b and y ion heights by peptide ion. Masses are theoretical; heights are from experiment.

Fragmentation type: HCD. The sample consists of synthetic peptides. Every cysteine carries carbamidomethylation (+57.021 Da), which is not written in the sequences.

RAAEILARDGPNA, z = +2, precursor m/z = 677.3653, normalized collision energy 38
Mz: 204.10, height: 4, ann: y2;
Mz: 228.15, height: 21, ann: b2;
Mz: 301.15, height: 18, ann: y3;
Mz: 358.17, height: 3, ann: y4;
Mz: 428.23, height: 28, ann: b4;
Mz: 441.27, height: 14, ann: b8^2+;
Mz: 498.78, height: 100, ann: b9^2+;
Mz: 527.29, height: 8, ann: b10^2+;
Mz: 541.31, height: 21, ann: b5;
Mz: 629.30, height: 11, ann: y6;
Mz: 632.84, height: 16, ann: b12^2+;
Mz: 654.39, height: 32, ann: b6;
Mz: 700.34, height: 23, ann: y7;
Mz: 725.43, height: 17, ann: b7;
Mz: 813.42, height: 35, ann: y8;
Mz: 926.51, height: 35, ann: y9;
Mz: 1055.55, height: 24, ann: y10;
Mz: 1126.59, height: 50, ann: y11

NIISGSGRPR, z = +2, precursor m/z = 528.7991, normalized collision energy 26
Mz: 175.12, height: 14, ann: y1;
Mz: 228.13, height: 100, ann: b2;
Mz: 272.17, height: 37, ann: y2;
Mz: 341.22, height: 37, ann: b3;
Mz: 358.69, height: 9, ann: y7^2+;
Mz: 415.24, height: 74, ann: y8^2+;
Mz: 471.78, height: 16, ann: y9^2+;
Mz: 485.29, height: 8, ann: y4;
Mz: 629.35, height: 32, ann: y6;
Mz: 716.38, height: 99, ann: y7;
Mz: 785.43, height: 37, ann: b8;
Mz: 829.46, height: 86, ann: y8

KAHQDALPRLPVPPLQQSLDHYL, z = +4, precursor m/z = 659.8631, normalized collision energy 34
Mz: 132.10, height: 2, ann: y1;
Mz: 295.17, height: 2, ann: y2;
Mz: 337.20, height: 2, ann: b3;
Mz: 377.55, height: 2, ann: b10^3+;
Mz: 382.71, height: 2, ann: b7^2+;
Mz: 409.90, height: 2, ann: b11^3+;
Mz: 432.22, height: 6, ann: y3;
Mz: 442.93, height: 4, ann: b12^3+;
Mz: 475.28, height: 1, ann: b13^3+;
Mz: 509.28, height: 2, ann: b9^2+;
Mz: 547.25, height: 4, ann: y4;
Mz: 565.83, height: 9, ann: b10^2+;
Mz: 580.28, height: 2, ann: b5;
Mz: 614.35, height: 5, ann: b11^2+;
Mz: 651.32, height: 2, ann: b6;
Mz: 655.84, height: 4, ann: y11^2+;
Mz: 660.34, height: 6, ann: y5;
Mz: 663.89, height: 100, ann: b12^2+;
Mz: 712.41, height: 4, ann: b13^2+;
Mz: 747.37, height: 6, ann: y6;
Mz: 760.94, height: 3, ann: b14^2+;
Mz: 764.40, height: 3, ann: b7;
Mz: 817.48, height: 9, ann: b15^2+;
Mz: 875.43, height: 3, ann: y7;
Mz: 881.51, height: 3, ann: b16^2+;
Mz: 1003.48, height: 2, ann: y8

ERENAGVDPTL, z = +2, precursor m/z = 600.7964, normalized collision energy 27
Mz: 132.10, height: 6, ann: y1;
Mz: 233.15, height: 8, ann: y2;
Mz: 330.20, height: 45, ann: y3;
Mz: 436.20, height: 5, ann: b8^2+;
Mz: 445.23, height: 15, ann: y4;
Mz: 484.73, height: 3, ann: b9^2+;
Mz: 535.25, height: 9, ann: b10^2+;
Mz: 601.32, height: 65, ann: y6;
Mz: 657.30, height: 6, ann: b6;
Mz: 756.36, height: 36, ann: b7;
Mz: 871.39, height: 100, ann: b8;
Mz: 968.44, height: 3, ann: b9;
Mz: 1069.49, height: 9, ann: b10

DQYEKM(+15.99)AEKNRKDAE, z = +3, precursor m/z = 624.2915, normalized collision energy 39
Mz: 148.06, height: 30, ann: y1;
Mz: 219.10, height: 10, ann: y2;
Mz: 244.09, height: 100, ann: b2;
Mz: 407.16, height: 9, ann: b3;
Mz: 430.73, height: 18, ann: y7^2+;
Mz: 462.22, height: 8, ann: y4;
Mz: 495.25, height: 10, ann: y8^2+;
Mz: 530.77, height: 21, ann: y9^2+;
Mz: 536.20, height: 4, ann: b4;
Mz: 604.29, height: 15, ann: y10^2+;
Mz: 618.32, height: 14, ann: y5;
Mz: 668.34, height: 29, ann: y11^2+;
Mz: 705.33, height: 5, ann: b11^2+;
Mz: 732.36, height: 38, ann: y6;
Mz: 732.86, height: 19, ann: y12^2+;
Mz: 814.39, height: 27, ann: y13^2+;
Mz: 860.46, height: 35, ann: y7;
Mz: 989.50, height: 22, ann: y8;
Mz: 1060.54, height: 35, ann: y9;
Mz: 1207.57, height: 5, ann: y10

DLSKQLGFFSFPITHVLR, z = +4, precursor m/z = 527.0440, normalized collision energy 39
Mz: 175.12, height: 20, ann: y1;
Mz: 229.12, height: 12, ann: b2;
Mz: 262.67, height: 4, ann: y4^2+;
Mz: 279.18, height: 2, ann: y7^3+;
Mz: 288.20, height: 7, ann: y2;
Mz: 313.19, height: 13, ann: y5^2+;
Mz: 316.15, height: 4, ann: b3;
Mz: 369.73, height: 5, ann: y6^2+;
Mz: 387.27, height: 14, ann: y3;
Mz: 418.26, height: 70, ann: y7^2+;
Mz: 491.80, height: 14, ann: y8^2+;
Mz: 524.33, height: 24, ann: y4;
Mz: 535.31, height: 3, ann: y9^2+;
Mz: 572.30, height: 14, ann: b5;
Mz: 608.85, height: 4, ann: y10^2+;
Mz: 625.38, height: 74, ann: y5;
Mz: 738.46, height: 33, ann: y6;
Mz: 742.41, height: 12, ann: b7;
Mz: 767.43, height: 5, ann: y13^2+;
Mz: 835.51, height: 100, ann: y7;
Mz: 889.48, height: 5, ann: b8;
Mz: 982.58, height: 10, ann: y8;
Mz: 1069.62, height: 14, ann: y9

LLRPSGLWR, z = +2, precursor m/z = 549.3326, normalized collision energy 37
Mz: 175.12, height: 47, ann: y1;
Mz: 227.18, height: 11, ann: b2;
Mz: 358.20, height: 9, ann: y6^2+;
Mz: 361.20, height: 4, ann: y2;
Mz: 383.28, height: 25, ann: b3;
Mz: 436.25, height: 9, ann: y7^2+;
Mz: 462.28, height: 2, ann: b8^2+;
Mz: 474.28, height: 2, ann: y3;
Mz: 492.79, height: 6, ann: y8^2+;
Mz: 531.30, height: 6, ann: y4;
Mz: 567.36, height: 1, ann: b5;
Mz: 618.34, height: 8, ann: y5;
Mz: 624.38, height: 14, ann: b6;
Mz: 715.39, height: 100, ann: y6;
Mz: 737.47, height: 36, ann: b7;
Mz: 923.55, height: 12, ann: b8

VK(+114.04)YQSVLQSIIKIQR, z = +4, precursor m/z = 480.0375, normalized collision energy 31
Mz: 175.12, height: 5, ann: y1;
Mz: 272.68, height: 2, ann: y4^2+;
Mz: 303.18, height: 7, ann: y2;
Mz: 317.17, height: 2, ann: b4^2+;
Mz: 329.22, height: 4, ann: y5^2+;
Mz: 342.21, height: 9, ann: b2;
Mz: 360.69, height: 4, ann: b5^2+;
Mz: 366.90, height: 2, ann: y9^3+;
Mz: 385.77, height: 4, ann: y6^2+;
Mz: 416.26, height: 12, ann: y3;
Mz: 429.28, height: 29, ann: y7^2+;
Mz: 493.31, height: 30, ann: y8^2+;
Mz: 505.28, height: 6, ann: b3;
Mz: 544.36, height: 22, ann: y4;
Mz: 549.85, height: 100, ann: y9^2+;
Mz: 599.39, height: 15, ann: y10^2+;
Mz: 633.34, height: 6, ann: b4;
Mz: 642.90, height: 23, ann: y11^2+;
Mz: 657.44, height: 25, ann: y5;
Mz: 706.93, height: 2, ann: y12^2+;
Mz: 720.37, height: 18, ann: b5;
Mz: 770.52, height: 10, ann: y6;
Mz: 788.46, height: 4, ann: y13^2+;
Mz: 819.44, height: 7, ann: b6;
Mz: 857.56, height: 34, ann: y7;
Mz: 932.52, height: 1, ann: b7;
Mz: 985.62, height: 7, ann: y8;
Mz: 1098.70, height: 3, ann: y9

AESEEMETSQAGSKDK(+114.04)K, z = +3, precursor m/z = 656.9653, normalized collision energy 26
Mz: 201.09, height: 25, ann: b2;
Mz: 288.12, height: 6, ann: b3;
Mz: 389.25, height: 4, ann: y2;
Mz: 417.16, height: 2, ann: b4;
Mz: 531.78, height: 4, ann: y9^2+;
Mz: 546.20, height: 2, ann: b5;
Mz: 582.30, height: 8, ann: y10^2+;
Mz: 646.83, height: 18, ann: y11^2+;
Mz: 712.35, height: 25, ann: y12^2+;
Mz: 776.87, height: 31, ann: y13^2+;
Mz: 841.39, height: 15, ann: y14^2+;
Mz: 884.90, height: 100, ann: y15^2+;
Mz: 949.43, height: 4, ann: y16^2+

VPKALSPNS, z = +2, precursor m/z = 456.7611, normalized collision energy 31
Mz: 106.05, height: 26, ann: y1;
Mz: 197.13, height: 22, ann: b2;
Mz: 220.09, height: 22, ann: y2;
Mz: 317.15, height: 70, ann: y3;
Mz: 325.22, height: 9, ann: b3;
Mz: 347.22, height: 21, ann: b7^2+;
Mz: 396.26, height: 21, ann: b4;
Mz: 404.18, height: 33, ann: y4;
Mz: 407.23, height: 46, ann: y8^2+;
Mz: 509.34, height: 30, ann: b5;
Mz: 596.38, height: 100, ann: b6;
Mz: 693.43, height: 8, ann: b7;
Mz: 716.39, height: 27, ann: y7;
Mz: 807.47, height: 15, ann: b8;
Mz: 813.45, height: 75, ann: y8

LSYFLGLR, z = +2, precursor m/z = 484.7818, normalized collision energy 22
Mz: 175.12, height: 3, ann: y1;
Mz: 201.12, height: 51, ann: b2;
Mz: 288.20, height: 2, ann: y2;
Mz: 345.22, height: 39, ann: y3;
Mz: 364.19, height: 9, ann: b3;
Mz: 384.72, height: 35, ann: y6^2+;
Mz: 428.24, height: 3, ann: y7^2+;
Mz: 458.31, height: 45, ann: y4;
Mz: 511.26, height: 9, ann: b4;
Mz: 605.38, height: 60, ann: y5;
Mz: 624.34, height: 4, ann: b5;
Mz: 768.44, height: 100, ann: y6;
Mz: 855.47, height: 56, ann: y7

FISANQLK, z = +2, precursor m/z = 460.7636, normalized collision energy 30
Mz: 147.11, height: 2, ann: y1;
Mz: 260.20, height: 3, ann: y2;
Mz: 261.16, height: 9, ann: b2;
Mz: 388.26, height: 2, ann: y3;
Mz: 502.30, height: 6, ann: y4;
Mz: 573.34, height: 7, ann: y5;
Mz: 660.37, height: 100, ann: y6;
Mz: 773.45, height: 9, ann: y7

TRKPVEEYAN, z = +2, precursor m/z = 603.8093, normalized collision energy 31
Mz: 133.06, height: 72, ann: y1;
Mz: 204.10, height: 47, ann: y2;
Mz: 258.16, height: 10, ann: b2;
Mz: 367.16, height: 14, ann: y3;
Mz: 386.25, height: 17, ann: b3;
Mz: 420.73, height: 18, ann: b7^2+;
Mz: 502.26, height: 84, ann: b8^2+;
Mz: 537.78, height: 100, ann: b9^2+;
Mz: 582.37, height: 25, ann: b5;
Mz: 711.41, height: 28, ann: b6;
Mz: 840.46, height: 51, ann: b7;
Mz: 1003.52, height: 40, ann: b8;
Mz: 1074.56, height: 32, ann: b9

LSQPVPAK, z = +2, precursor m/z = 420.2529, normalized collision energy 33
Mz: 147.11, height: 11, ann: y1;
Mz: 201.12, height: 5, ann: b2;
Mz: 218.15, height: 8, ann: y2;
Mz: 315.20, height: 100, ann: y3;
Mz: 414.27, height: 5, ann: y4;
Mz: 511.32, height: 27, ann: y5;
Mz: 622.36, height: 12, ann: b6;
Mz: 726.41, height: 9, ann: y7